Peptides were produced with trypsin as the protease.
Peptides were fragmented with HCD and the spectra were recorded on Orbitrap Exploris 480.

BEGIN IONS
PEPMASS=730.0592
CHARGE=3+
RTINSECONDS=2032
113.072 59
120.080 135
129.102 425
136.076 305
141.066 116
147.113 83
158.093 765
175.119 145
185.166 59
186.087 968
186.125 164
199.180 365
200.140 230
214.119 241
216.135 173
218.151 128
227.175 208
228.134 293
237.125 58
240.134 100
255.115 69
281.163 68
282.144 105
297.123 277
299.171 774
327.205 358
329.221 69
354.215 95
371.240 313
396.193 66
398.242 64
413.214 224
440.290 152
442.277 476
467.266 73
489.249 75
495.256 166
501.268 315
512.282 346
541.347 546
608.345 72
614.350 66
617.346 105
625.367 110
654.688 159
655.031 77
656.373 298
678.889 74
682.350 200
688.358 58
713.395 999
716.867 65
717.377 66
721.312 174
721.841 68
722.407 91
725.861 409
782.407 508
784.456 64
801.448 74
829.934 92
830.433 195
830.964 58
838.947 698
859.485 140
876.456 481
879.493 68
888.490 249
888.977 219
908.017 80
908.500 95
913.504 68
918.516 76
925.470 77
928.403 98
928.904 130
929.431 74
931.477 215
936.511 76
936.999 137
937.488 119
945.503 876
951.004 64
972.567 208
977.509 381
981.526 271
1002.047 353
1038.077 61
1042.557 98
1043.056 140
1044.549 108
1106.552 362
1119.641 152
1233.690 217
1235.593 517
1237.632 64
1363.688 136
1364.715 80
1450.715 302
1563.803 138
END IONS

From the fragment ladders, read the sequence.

A precursor at m/z 730.0592 with charge 3+ means a neutral mass of 2187.156 Da.

y ladder, starting at 19.018 for water plus a proton, read from the C-terminus:
y1 175.119: +156.101 = R
y3 371.240: +196.121 = possibly P + V (order not shown)
y4 442.277: +71.037 = A
y5 541.347: +99.070 = V
y6 656.373: +115.026 = D
y7 713.395: +57.022 = G
y8 876.456: +163.061 = Y
y9 977.509: +101.053 = T
y10 1106.552: +129.043 = E
y11 1235.593: +129.041 = E
y12 1363.688: +128.095 = K
y13 1450.715: +87.027 = S
y14 1563.803: +113.088 = L/I
From the last y ion up to MH+: 624.36 = a gap of unknown composition

The b series goes from the N-terminus, and its starting value is a proton (1.007):
b2 186.087: +185.080 = possibly A + N, or G + Q (order not shown)
b3 299.171: +113.084 = L/I
b4 413.214: +114.043 = N
b5 512.282: +99.068 = V
b6 625.367: +113.085 = L/I

Combined: <gap 185.080>LNVLLSKEETYGDVA<gap 196.121>R. These steps give only the mass of each gap. L is written for L/I.

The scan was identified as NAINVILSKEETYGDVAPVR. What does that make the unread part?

185.080: NA, 185.080 by calculation
196.121: PV, 196.121 by calculation
Peptide mass: 2187.154 Da (calculated).

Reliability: 99%
Annotation:
Y immonium: 136.076
a2: 158.093
y1: 175.119
b2: 186.087
y3 2+: 186.125
IL-CO internal: 199.180
IN-CO internal: 200.140
NV internal: 214.119
SK internal: 216.135
IL internal: 227.175
IN internal: 228.134
b3-H2O: 281.163
b3-NH3: 282.144
b3: 299.171
INV internal: 327.205
LSK internal: 329.221
y3-NH3: 354.215
y3: 371.240
b4-NH3: 396.193
AINV internal: 398.242
b4: 413.214
INVI internal: 440.290
y4: 442.277
b5-NH3: 495.256
b5: 512.282
y5: 541.347
b6-NH3: 608.345
b6: 625.367
y6: 656.373
y12 2+: 682.350
y7: 713.395
y13 2+: 725.861
y14 2+: 782.407
y15-H2O 2+: 829.934
y15-NH3 2+: 830.433
y15 2+: 838.947
y8: 876.456
y16 2+: 888.490
y17-NH3 2+: 936.999
y17 2+: 945.503
y9: 977.509
y18 2+: 1002.047
y10: 1106.552
y11: 1235.593
y12: 1363.688
y13: 1450.715
y14: 1563.803